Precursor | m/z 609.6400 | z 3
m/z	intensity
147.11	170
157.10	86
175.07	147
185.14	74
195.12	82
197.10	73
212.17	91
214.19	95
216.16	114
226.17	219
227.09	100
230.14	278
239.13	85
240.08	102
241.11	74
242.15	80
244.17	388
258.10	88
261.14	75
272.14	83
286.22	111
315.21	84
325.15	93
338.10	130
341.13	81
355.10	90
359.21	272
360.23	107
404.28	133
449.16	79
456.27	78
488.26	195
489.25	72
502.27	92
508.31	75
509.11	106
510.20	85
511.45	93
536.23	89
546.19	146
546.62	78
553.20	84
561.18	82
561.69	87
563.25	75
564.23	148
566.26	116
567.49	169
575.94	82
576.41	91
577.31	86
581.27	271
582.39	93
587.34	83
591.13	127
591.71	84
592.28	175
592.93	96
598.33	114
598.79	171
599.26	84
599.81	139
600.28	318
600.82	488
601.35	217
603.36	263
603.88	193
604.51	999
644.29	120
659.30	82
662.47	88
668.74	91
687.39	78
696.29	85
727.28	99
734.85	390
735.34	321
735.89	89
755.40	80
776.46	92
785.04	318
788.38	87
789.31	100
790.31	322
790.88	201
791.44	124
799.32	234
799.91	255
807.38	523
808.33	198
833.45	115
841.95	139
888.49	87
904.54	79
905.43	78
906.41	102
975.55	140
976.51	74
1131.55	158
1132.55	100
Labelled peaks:
y1	147.11
y2	244.17
y5	581.27
y7	807.38
y8	906.41
y10	1131.55
y10^2	566.26
y13^2	734.85
y14^2	799.32
b2	230.14
b3	359.21
b4	456.27
b6	696.29
y2-H2O	226.17
y5-H2O	563.25
y5-NH3	564.23
b2-H2O	212.17
y7-NH3 or y14-H2O^2	790.31
y5+i	582.39
y7+i	808.33
y10+i	1132.55
Candidate sequences: {"TKEPCHPKVPEPCHPK": "99%"}
Mods: none
Chemical formula: C80H127N23O22S2
Observed mass: 1825.898 Da

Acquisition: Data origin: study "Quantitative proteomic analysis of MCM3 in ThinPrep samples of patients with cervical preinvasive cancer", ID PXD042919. The biological source of the sample is Homo sapiens. Recorded for this sample: material: cervical cytology cells (ThinPrep liquid-based sample); method: Orbitrap Fusion Lumos, DDA. The digest was prepared with trypsin. Fragments were measured at unit resolution, so match them within 0.5 m/z.